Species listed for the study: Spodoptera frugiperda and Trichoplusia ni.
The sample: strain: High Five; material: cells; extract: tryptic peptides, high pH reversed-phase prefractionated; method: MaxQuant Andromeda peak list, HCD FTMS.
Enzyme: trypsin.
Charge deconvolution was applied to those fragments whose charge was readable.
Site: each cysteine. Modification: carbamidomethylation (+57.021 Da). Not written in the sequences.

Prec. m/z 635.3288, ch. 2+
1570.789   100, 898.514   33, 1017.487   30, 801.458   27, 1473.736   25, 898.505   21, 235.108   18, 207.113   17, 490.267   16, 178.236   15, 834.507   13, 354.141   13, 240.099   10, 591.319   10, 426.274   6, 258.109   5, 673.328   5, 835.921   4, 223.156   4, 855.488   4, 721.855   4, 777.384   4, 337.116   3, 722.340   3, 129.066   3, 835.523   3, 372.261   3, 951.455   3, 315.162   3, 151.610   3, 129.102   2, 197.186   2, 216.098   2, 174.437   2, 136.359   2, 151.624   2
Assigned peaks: y1-H2O 129.102; b2-H2O 240.099; b2 258.109; b3-H2O 354.141; y4-CH4SO 426.274; y4 490.267; y5 591.319; y7 801.458; y8-CH4SO 834.507; y8 898.505
Proposed sequence: EQNPPITPM[Oxidation]VK
Probability correct: 0.99
Mods: oxidation on M9
Calculated mass: 1268.6435 Da
Share of listed intensity explained: 29%
Bonds covered: 5 of 10
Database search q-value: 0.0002
Protein match: Importin subunit alpha (LOC113498599, A0A7E5W2I6)
Residues: 103-113
Observed mass: 1268.643 Da
Residues whose order the peaks leave open: E1-Q2, P5-I6, P8-K11